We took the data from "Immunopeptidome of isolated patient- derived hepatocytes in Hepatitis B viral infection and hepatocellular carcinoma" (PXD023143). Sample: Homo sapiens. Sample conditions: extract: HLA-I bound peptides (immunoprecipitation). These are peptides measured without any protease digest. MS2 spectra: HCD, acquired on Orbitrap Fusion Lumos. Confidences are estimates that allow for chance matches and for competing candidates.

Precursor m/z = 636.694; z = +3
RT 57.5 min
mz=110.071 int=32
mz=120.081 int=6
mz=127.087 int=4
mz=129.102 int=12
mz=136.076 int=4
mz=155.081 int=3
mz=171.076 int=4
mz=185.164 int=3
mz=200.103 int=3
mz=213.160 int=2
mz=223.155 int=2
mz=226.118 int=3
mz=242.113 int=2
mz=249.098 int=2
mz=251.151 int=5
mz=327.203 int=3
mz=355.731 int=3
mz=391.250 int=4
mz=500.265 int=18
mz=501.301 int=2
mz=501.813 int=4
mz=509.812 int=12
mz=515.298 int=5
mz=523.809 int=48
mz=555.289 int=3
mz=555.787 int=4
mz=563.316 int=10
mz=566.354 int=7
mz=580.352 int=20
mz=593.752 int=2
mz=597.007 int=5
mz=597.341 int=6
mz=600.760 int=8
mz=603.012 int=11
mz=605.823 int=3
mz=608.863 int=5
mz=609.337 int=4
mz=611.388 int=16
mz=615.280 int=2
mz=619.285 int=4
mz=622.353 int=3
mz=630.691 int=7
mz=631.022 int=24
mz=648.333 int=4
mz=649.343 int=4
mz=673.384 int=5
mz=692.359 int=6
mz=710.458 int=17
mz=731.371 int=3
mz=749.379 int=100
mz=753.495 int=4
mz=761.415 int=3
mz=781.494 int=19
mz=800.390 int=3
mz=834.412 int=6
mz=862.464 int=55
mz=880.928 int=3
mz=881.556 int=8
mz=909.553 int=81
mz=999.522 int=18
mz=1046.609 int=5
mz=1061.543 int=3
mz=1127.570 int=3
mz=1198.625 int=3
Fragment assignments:
y5 563.316
y6 +E 692.359
y7 +G 749.379
y8 +L 862.464
y9 +H 999.522
y9^2 500.265
y11 +AQ 1198.625
y12^2 +V 649.343
b5 611.388
b6 +V 710.458
b6^2 355.731
b7 +A 781.494
b7^2 391.250
b8 +Q 909.553
b9 +H 1046.609
b9^2 523.809
b10^2 +L 580.352
b11^2 +G 608.863
b12^2 +E 673.384
y7-H2O 731.371
y10-H2O^2 555.289
y10-NH3^2 555.787
b2-NH3^2 127.087
b9-NH3^2 515.298
a7 753.495
a8 881.556
precursor-H2O^3 630.691
precursor-NH3^3 631.022
internal LV-CO 185.164
internal AQ 200.103
internal LV 213.160
internal HL-CO 223.155
internal HL 251.151
imm H 110.071
Candidate: RLVLEVAQHLGESTVRT, 99%
Calculated monoisotopic mass: 1907.0589 Da
Matched intensity: 80%
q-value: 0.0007
Protein match: ATP synthase F(1) complex subunit beta, mitochondrial (ATP5F1B, P06576)
Residues: 94-110
Protein's organism: Homo sapiens
Neutral mass: 1907.060 Da
Order not fixed by the main ion series: R1-E5, S13-T17